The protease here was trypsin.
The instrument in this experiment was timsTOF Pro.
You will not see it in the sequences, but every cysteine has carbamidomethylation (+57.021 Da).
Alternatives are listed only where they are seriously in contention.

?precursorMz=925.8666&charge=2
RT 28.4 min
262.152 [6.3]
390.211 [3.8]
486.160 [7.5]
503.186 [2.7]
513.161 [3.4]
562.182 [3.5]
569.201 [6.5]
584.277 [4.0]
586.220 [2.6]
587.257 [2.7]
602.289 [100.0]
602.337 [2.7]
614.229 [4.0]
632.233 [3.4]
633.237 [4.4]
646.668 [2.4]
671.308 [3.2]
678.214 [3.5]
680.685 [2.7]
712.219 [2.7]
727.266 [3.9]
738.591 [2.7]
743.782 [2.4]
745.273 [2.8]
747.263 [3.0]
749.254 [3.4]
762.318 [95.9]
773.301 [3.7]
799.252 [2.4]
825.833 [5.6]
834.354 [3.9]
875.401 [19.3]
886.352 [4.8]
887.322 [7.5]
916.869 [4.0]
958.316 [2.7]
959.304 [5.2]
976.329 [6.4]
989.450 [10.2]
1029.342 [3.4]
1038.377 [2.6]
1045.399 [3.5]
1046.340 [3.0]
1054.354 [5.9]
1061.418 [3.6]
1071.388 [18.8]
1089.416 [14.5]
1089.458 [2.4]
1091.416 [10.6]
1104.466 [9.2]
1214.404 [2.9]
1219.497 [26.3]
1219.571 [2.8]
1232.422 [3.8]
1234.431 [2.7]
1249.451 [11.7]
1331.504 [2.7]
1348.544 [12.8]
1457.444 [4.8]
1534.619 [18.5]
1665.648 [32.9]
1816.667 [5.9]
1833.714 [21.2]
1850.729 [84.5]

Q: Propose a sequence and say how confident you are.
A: ANMGEEDDNICPDQSR [almost certain]

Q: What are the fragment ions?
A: 262.152 is y2, 390.211 is y3, 602.289 is y5, 762.318 is y6, 875.401 is y7, 989.450 is y8, 1104.466 is y9, 1219.497 is y10, 1348.544 is y11, 1534.619 is y13, 1665.648 is y14, 503.186 is b5, 632.233 is b6, 747.263 is b7, 976.329 is b9, 1089.416 is b10, 1249.451 is b11, 584.277 is y5-18, 1331.504 is y11-17, 486.160 is b5-17, 614.229 is b6-18, 958.316 is b9-18, 959.304 is b9-17, 1071.388 is b10-18, 1232.422 is b11-17, 1061.418 is a10, 916.869 is prec-18(2+), 1850.729 is prec

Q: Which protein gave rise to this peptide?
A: Granulin a (grna, A0A8C9Y2V5, Sander lucioperca), residues 100 to 115.

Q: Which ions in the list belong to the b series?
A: b5, b6, b7, b9, b10 and b11.